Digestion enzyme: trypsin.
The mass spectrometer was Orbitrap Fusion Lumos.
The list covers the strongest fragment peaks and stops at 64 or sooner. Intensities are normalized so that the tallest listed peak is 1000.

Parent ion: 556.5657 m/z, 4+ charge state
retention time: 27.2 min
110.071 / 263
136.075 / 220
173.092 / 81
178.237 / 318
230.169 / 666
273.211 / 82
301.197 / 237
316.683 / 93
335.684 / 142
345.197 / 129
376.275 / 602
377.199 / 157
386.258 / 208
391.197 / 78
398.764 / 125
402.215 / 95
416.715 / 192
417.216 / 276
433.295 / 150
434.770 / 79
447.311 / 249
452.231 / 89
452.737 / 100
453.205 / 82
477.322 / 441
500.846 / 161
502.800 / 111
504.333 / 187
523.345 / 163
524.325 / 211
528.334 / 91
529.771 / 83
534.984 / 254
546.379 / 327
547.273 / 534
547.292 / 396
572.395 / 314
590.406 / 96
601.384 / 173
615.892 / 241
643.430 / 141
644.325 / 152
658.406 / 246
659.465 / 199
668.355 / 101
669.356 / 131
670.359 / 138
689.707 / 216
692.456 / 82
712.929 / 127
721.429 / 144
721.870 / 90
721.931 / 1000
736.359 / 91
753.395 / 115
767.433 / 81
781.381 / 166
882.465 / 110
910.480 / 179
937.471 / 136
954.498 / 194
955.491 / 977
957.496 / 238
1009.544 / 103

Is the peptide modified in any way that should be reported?
Yes - a TMT 6/10/11-plex tag on the N-terminus, a TMT 6/10/11-plex tag on K10 and a TMT 6/10/11-plex tag on K14.

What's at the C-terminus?
Residue: lysine (K).

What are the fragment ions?
110.071 (H immonium), 230.169 (cleaved tag), 345.197 (b1), 376.275 (y1), 391.197 (b5++), 500.846 (y5++), 547.273 (b3), 572.395 (y3), 615.892 (y7++), 643.430 (y4), 644.325 (b4), 712.929 (y9-H2O++), 721.931 (y9++), 781.381 (b5)

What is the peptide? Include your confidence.
[TMT6plex]-DMAPHPDTEK[TMT6plex]APVK[TMT6plex]
Confidence in the match: 99%

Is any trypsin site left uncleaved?
Count: 1. Location: after K10.

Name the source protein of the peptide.
Microtubule-associated protein (MAP4, A0ABI8AQJ9), residues 454 to 467.

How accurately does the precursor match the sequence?
Against the calculated m/z of 556.5657, the error is 0.0 ppm.